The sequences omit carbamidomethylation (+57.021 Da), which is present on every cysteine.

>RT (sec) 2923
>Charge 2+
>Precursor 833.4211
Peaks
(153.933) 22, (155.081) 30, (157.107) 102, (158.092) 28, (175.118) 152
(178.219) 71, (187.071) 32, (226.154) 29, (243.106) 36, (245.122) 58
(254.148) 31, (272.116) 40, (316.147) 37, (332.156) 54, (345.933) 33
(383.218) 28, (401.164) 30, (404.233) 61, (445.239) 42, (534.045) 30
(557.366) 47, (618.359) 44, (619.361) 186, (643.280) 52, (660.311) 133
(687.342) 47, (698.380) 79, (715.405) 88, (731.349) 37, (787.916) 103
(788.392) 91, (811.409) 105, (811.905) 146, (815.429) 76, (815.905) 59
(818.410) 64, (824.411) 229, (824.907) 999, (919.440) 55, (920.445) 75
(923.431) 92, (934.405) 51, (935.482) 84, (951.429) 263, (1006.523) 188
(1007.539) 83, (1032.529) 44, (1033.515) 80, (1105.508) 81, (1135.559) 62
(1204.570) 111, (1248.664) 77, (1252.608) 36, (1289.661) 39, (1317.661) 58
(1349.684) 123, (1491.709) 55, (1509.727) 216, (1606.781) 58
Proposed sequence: RCTIEAGYPGVLSSR, very strong, 99%
Modifications: only the fixed ones | Theoretical neutral mass: 1664.8304 Da | Error: -1.7 ppm | Share of listed intensity explained: 68% | Bond coverage: 12 of 14 | Protein: Retinaldehyde-binding protein 1 (RLBP1, P12271) | Specificity: one end was not made by the enzyme | Stretches of unproven order: G7-Y8
Labelled peaks: y1 175.118 | y6 618.359 | y7 715.405 | y9 935.482 | y10 1006.523 | y11 1135.559 | y12 1248.664 | y13 1349.684 | y14 1509.727 | b5 660.311 | b6 731.349 | b8 951.429 | b10 1105.508 | b11 1204.570 | b12 1317.661 | b14 1491.709 | y1-H2O 157.107 | y1-NH3 158.092 | y2-NH3 245.122 | y3-NH3 332.156 | y4-NH3 445.239 | y7-NH3 698.380 | b3-NH3 401.164 | b5-NH3 643.280 | b8-NH3 934.405 | a8 923.431 | a12 1289.661 | p-H2O 2+ 824.411 | p-NH3 2+ 824.907 | int PG 155.081 | int PGV 254.148

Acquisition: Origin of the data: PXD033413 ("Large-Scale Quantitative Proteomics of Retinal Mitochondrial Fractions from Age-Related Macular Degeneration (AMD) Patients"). Source species: Homo sapiens. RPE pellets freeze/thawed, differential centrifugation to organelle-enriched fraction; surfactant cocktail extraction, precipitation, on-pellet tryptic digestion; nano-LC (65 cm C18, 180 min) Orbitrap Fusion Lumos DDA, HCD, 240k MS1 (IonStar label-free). Sample details: material: retinal pigment epithelium, organelle-enriched fraction; clinical group: early AMD (Minnesota Grading System stage 2). Peptides were generated by digestion with trypsin. What were the spectra measured on? Orbitrap Fusion Lumos.